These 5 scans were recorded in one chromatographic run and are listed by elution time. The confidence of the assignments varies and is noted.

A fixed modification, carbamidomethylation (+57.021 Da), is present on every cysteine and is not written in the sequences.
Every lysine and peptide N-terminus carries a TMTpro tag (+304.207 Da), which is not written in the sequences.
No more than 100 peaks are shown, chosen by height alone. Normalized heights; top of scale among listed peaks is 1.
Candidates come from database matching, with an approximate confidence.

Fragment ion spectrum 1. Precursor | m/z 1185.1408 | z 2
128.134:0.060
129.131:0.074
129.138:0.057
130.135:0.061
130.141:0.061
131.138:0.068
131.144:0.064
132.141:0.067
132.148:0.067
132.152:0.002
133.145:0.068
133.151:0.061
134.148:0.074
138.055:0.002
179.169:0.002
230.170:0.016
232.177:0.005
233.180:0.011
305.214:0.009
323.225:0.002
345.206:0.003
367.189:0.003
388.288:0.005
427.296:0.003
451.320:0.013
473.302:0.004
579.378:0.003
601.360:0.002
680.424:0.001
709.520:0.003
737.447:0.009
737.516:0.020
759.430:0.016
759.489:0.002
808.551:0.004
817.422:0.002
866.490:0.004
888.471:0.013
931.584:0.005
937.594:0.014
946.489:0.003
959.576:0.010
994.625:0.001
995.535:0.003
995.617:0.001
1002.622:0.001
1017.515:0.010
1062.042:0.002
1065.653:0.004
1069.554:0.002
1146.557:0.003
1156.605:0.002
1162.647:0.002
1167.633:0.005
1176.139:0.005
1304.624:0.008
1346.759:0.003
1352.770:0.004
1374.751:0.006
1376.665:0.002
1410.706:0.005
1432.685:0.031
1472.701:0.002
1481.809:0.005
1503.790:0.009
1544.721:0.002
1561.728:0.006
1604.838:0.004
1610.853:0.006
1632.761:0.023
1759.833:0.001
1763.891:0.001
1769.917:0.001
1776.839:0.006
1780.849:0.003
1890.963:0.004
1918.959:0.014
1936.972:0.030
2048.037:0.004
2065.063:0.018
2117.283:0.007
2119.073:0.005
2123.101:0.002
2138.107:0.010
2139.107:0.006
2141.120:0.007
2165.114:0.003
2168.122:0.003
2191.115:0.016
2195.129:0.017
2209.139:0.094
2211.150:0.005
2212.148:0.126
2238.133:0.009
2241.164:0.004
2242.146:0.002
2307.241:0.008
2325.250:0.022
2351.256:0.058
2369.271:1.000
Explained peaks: 451.320 [y1+]; 579.378 [y2+]; 680.424 [y3+]; 737.447 [y4+]; 888.471 [y5+]; 1017.515 [y6+]; 1146.557 [y7+]; 1304.624 [y9+]; 1432.685 [y11+]; 1561.728 [y12+]; 1632.761 [y13+]; 737.516 [b1+]; 808.551 [b2+]; 937.594 [b3+]; 994.625 [b4+]; 1065.653 [b5+]; 1352.770 [b8+]; 1481.809 [b9+]; 1918.959 [b13+]; 709.520 [a1+]; 1890.963 [a13+]; 1176.139 [parent-H2O++]; 2369.271 [parent+]; 305.214 [whole tag]; 128.134 [reporter ion]; 129.131 [reporter ion]; 129.138 [reporter ion]; 130.135 [reporter ion]; 130.141 [reporter ion]; 131.138 [reporter ion]; 131.144 [reporter ion]; 132.141 [reporter ion]; 132.148 [reporter ion]; 132.152 [reporter ion]; 133.145 [reporter ion]; 133.151 [reporter ion]; 134.148 [reporter ion]
First choice: KAEGAGTEEEGTQK plus a sodium ion in place of a proton (+21.982 Da), site not determined 0.40

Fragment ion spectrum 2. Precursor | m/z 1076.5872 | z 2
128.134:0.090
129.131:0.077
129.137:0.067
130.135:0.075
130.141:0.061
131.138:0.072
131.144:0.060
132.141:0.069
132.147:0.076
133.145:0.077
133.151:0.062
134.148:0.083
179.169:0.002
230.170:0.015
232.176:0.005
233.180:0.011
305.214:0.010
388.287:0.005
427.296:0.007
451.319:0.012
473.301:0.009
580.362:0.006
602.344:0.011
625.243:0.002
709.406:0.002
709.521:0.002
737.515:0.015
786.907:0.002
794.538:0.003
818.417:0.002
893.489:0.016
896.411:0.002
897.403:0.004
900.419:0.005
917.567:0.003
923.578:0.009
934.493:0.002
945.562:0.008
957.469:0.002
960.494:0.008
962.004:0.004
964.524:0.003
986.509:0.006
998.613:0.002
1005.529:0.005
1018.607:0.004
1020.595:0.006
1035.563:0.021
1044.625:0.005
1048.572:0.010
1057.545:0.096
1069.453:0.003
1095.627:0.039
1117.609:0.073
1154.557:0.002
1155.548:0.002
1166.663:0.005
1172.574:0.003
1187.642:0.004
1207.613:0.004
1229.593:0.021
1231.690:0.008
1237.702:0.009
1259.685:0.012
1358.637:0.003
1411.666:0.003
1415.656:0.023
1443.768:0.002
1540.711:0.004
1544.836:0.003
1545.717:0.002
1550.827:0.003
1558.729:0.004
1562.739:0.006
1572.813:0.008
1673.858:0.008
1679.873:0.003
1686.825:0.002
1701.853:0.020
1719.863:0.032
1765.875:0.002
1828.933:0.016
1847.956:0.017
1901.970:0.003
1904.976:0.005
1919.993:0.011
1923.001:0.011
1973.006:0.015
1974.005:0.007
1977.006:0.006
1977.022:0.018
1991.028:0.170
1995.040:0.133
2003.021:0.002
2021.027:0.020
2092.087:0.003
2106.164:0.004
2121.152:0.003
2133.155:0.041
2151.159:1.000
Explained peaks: -
First choice: unassigned

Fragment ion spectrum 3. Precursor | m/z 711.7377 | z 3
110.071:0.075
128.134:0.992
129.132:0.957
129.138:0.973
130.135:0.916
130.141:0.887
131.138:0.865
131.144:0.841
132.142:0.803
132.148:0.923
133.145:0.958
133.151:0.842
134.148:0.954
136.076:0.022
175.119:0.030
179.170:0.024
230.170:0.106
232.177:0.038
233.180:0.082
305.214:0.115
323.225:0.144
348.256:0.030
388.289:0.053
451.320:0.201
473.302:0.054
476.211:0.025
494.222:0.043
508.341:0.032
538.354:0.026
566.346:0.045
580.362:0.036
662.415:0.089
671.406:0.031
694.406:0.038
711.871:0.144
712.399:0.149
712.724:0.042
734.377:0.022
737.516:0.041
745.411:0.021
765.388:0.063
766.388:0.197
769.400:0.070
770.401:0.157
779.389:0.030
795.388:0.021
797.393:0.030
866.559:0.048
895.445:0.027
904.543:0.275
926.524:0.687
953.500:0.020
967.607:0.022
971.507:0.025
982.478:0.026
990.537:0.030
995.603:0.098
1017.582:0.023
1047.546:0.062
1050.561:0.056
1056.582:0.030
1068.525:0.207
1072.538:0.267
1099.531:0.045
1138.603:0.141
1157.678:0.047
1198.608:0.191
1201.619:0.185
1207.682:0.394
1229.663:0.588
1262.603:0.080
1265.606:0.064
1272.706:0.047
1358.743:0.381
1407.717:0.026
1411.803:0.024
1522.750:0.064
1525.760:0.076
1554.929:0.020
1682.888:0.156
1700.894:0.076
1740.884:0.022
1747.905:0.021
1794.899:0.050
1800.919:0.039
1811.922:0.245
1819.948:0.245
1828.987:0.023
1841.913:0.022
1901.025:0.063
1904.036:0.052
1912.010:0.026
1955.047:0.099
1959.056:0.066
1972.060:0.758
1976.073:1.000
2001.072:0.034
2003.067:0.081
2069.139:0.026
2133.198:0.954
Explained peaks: 451.320 [y1+]; 566.346 [y2+]; 694.406 [y3+]; 904.543 [y5+]; 1138.603 [y7+]; 737.516 [b1+]; 866.559 [b2+]; 995.603 [b3+]; 1229.663 [b5+]; 1682.888 [b9+]; 967.607 [a3+]; 2133.198 [parent+]; 305.214 [whole tag]; 128.134 [reporter ion]; 129.132 [reporter ion]; 129.138 [reporter ion]; 130.135 [reporter ion]; 130.141 [reporter ion]; 131.138 [reporter ion]; 131.144 [reporter ion]; 132.142 [reporter ion]; 132.148 [reporter ion]; 133.145 [reporter ion]; 133.151 [reporter ion]; 134.148 [reporter ion]
First choice: KEEPDPLQDK plus a sodium ion in place of a proton (+21.982 Da), site not determined 0.90
From protein: Protein FAM210A (Fam210a, Q5XIJ4)

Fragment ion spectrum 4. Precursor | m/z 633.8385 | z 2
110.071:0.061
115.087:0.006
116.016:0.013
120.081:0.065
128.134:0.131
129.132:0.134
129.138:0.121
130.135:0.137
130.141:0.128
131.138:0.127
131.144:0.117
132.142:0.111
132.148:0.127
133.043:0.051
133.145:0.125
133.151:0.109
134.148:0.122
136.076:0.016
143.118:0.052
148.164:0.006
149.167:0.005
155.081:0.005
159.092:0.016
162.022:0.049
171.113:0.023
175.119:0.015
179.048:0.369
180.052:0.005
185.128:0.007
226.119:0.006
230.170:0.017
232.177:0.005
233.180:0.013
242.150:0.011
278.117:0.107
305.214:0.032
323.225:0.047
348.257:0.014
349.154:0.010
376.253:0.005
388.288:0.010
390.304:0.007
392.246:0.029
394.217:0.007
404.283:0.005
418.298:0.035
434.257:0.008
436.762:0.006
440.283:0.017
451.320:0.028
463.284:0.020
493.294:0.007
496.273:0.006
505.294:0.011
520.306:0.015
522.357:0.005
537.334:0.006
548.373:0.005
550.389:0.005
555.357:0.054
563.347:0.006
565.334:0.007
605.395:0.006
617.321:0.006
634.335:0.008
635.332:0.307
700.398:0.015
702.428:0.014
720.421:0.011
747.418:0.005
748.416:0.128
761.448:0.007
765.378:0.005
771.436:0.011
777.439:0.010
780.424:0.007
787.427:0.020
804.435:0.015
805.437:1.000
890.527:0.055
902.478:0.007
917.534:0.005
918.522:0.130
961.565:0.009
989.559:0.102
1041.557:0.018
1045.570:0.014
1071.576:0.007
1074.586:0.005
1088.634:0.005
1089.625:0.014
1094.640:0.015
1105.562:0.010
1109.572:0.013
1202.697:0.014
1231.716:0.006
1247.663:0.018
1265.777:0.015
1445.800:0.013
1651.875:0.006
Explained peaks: 179.048 [y1+]; 278.117 [y2+]; 349.154 [y3+]; 392.246 [b1+]; 463.284 [b2+]; 520.306 [b3+]; 748.416 [b5+]; 805.437 [b6+]; 918.522 [b7+]; 989.559 [b8+]; 1088.634 [b9+]; 617.321 [b4-H2O+]; 787.427 [b6-H2O+]; 720.421 [a5+]; 777.439 [a6+]; 890.527 [a7+]; 961.565 [a8+]; 143.118 [LG-CO internal]; 171.113 [LG internal]; 185.128 [IA internal]; 242.150 [GIA internal]; 133.043 [imm. C(cam)]; 305.214 [whole tag]; 128.134 [reporter ion]; 129.132 [reporter ion]; 129.138 [reporter ion]; 130.135 [reporter ion]; 130.141 [reporter ion]; 131.138 [reporter ion]; 131.144 [reporter ion]; 132.142 [reporter ion]; 132.148 [reporter ion]; 133.145 [reporter ion]; 133.151 [reporter ion]; 134.148 [reporter ion]; 180.052 [y1+ isotope]
First choice: SAGDLGIAVC 0.99
Intensity explained: 76%
Backbone bonds with an ion: 8 of 9
From protein: C-terminal-binding protein 1 (Ctbp1, Q9Z2F5)
Order not fixed by the main ion series: D4-L5

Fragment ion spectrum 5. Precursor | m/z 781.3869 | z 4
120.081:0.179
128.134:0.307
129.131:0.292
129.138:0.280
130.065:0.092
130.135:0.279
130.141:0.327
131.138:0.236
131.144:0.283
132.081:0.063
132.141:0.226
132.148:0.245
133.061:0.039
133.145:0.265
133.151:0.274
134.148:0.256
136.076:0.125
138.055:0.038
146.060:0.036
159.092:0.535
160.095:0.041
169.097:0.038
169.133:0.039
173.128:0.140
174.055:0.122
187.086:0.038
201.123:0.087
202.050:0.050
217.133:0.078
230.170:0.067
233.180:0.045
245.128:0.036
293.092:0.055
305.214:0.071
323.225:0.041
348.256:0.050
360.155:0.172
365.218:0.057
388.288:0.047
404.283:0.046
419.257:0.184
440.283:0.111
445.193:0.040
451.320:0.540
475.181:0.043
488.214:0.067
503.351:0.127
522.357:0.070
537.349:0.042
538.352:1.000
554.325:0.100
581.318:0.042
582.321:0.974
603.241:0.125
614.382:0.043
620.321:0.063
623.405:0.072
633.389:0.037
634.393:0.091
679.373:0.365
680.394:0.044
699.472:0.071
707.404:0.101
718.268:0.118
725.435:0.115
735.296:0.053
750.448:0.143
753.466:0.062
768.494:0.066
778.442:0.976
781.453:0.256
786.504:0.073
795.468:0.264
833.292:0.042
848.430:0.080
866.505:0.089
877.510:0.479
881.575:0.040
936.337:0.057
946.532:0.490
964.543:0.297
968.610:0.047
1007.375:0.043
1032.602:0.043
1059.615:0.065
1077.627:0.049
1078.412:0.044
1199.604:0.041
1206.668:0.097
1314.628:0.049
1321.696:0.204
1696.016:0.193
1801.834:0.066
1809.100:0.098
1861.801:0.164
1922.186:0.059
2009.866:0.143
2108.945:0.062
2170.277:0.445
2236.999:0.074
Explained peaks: 451.320 [y1+]; 538.352 [y2+]; 795.468 [y4+]; 866.505 [y5+]; 1199.604 [y7+]; 1314.628 [y8+]; 1801.834 [y12+]; 419.257 [b1+]; 582.321 [b2+]; 679.373 [b3+]; 778.442 [b4+]; 877.510 [b5+]; 964.543 [b6+]; 1077.627 [b7+]; 1206.668 [b8+]; 1321.696 [b9+]; 707.404 [y3-NH3+]; 946.532 [b6-H2O+]; 1059.615 [b7-H2O+]; 554.325 [a2+]; 750.448 [a4+]; 173.128 [SI-CO internal]; 201.123 [SI internal]; 217.133 [PF-CO internal]; 245.128 [PF internal]; 360.155 [DPF internal]; 445.193 [SIED internal]; 475.181 [DPFD internal]; 488.214 [PFDQ internal]; 603.241 [PFDQD internal]; 718.268 [PFDQDD internal]; 120.081 [imm. F]; 136.076 [imm. Y]; 159.092 [imm. W]; 305.214 [whole tag]; 128.134 [reporter ion]; 129.131 [reporter ion]; 129.138 [reporter ion]; 130.135 [reporter ion]; 130.141 [reporter ion]; 131.138 [reporter ion]; 131.144 [reporter ion]; 132.141 [reporter ion]; 132.148 [reporter ion]; 133.145 [reporter ion]; 133.151 [reporter ion]; 134.148 [reporter ion]; 160.095 [imm. W isotope]
First choice: NYPVVSIEDPFDQDDW(+31.99)AAWSK 0.90
Intensity explained: 74%
Backbone bonds with an ion: 15 of 20
From protein: Gamma-enolase (Eno2, P07323)
Order not fixed by the main ion series: P10-Q13, D15-W16, A18-W19

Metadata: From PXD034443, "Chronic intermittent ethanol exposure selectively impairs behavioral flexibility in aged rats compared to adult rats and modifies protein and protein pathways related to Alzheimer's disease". Organism(s): Rattus norvegicus. The sample: material: hippocampus; time: aged (70 weeks old at start); tmt mix: ethanol gavage and water gavage rats; fraction: 21. Digestion enzyme: trypsin. The instrument used was Q Exactive HF.